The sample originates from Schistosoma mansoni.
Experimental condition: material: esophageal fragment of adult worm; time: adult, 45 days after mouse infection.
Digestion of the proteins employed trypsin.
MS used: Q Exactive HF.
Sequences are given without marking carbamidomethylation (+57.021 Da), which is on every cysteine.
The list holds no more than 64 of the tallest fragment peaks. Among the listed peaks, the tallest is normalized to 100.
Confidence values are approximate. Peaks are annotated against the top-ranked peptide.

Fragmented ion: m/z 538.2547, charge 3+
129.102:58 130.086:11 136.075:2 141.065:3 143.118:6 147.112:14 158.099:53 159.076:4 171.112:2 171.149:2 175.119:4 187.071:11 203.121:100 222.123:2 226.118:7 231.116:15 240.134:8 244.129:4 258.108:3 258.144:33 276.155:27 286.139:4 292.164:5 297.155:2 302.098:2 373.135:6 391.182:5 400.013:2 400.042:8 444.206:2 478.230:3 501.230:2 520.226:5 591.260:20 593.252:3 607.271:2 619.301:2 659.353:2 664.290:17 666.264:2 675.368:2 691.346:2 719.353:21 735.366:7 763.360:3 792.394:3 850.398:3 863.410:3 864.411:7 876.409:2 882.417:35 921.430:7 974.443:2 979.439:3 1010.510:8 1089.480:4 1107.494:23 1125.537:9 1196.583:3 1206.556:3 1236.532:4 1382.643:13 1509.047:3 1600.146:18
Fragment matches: 147.112 y1, 276.155 y2, 391.182 y3, 520.226 y4, 591.260 y5, 719.353 y6, 882.417 y7, 1010.510 y8, 1125.537 y9, 1196.583 y10, 1382.643 y12, 231.116 b2, 129.102 y1-18, 130.086 y1-17, 258.144 y2-18, 864.411 y7-18, 203.121 a2, 143.118 VA-28 internal, 159.076 AD-28 internal, 171.112 VA internal, 187.071 AD internal, 244.129 DK internal, 258.108 ADA internal, 286.139 VAD internal, 292.164 KY internal, 302.098 DAD internal, 373.135 ADAD internal, 444.206 KAED internal, 478.230 ADKY internal, 136.075 Imm-Y
Leading candidate: MVADADKYKAEDEK
Assignment confidence: 99%
Mods: none | Cleavages seen: 11 of 13 | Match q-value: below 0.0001 | Precursor neutral mass: 1611.742 Da